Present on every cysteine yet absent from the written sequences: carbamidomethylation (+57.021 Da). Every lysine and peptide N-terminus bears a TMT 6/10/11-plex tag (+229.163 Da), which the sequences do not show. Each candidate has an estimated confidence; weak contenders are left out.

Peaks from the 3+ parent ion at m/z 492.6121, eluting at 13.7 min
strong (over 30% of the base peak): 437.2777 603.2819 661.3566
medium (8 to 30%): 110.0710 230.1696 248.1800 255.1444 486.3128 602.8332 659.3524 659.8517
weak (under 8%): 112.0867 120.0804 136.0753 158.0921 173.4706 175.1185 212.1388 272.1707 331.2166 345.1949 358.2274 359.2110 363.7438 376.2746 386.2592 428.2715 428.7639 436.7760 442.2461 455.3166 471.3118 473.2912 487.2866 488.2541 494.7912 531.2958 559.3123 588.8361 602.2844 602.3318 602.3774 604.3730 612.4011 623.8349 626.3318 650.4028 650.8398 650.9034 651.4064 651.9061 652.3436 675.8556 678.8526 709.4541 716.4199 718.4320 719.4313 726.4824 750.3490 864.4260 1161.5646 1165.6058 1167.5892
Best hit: EEDFPKPR
ID confidence: 0.99
Modifications: only the fixed ones | Share of listed intensity explained: 58% | Backbone bonds with an ion: 6 of 7 | From protein: WH2 domain-containing protein (CTHT_0060040, G0SEX5) | Observed mass: 1474.814 Da
Peak identities:
- y1, 175.1185
- y2, 272.1707
- y4, 726.4824
- y4++, 363.7438
- y5++, 437.2777
- y6++, 494.7912
- y7++, 559.3123
- b1, 359.2110
- b2, 488.2541
- b3, 603.2819
- b4, 750.3490
- b6++, 602.8332
- y1-NH3, 158.0921
- y2-NH3, 255.1444
- y3-NH3, 612.4011
- y4-NH3, 709.4541
- y5-NH3++, 428.7639
- a1, 331.2166
- int. PK, 455.3166
- imm(R-NH3), 112.0867
- imm(F), 120.0804
- whole tag, 230.1696

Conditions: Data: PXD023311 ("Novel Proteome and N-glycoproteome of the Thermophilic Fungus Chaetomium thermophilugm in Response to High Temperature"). The sample derives from Thermochaetoides thermophila. Sample details: strain: CGMCC 3.17990; material: mycelium; medium: CCM medium; time: 3 days growth; temperature: 30, 50 and 55 °C mixed in one TMT set; fraction: 10. enzyme=trypsin. Measured on Q Exactive Plus (HCD).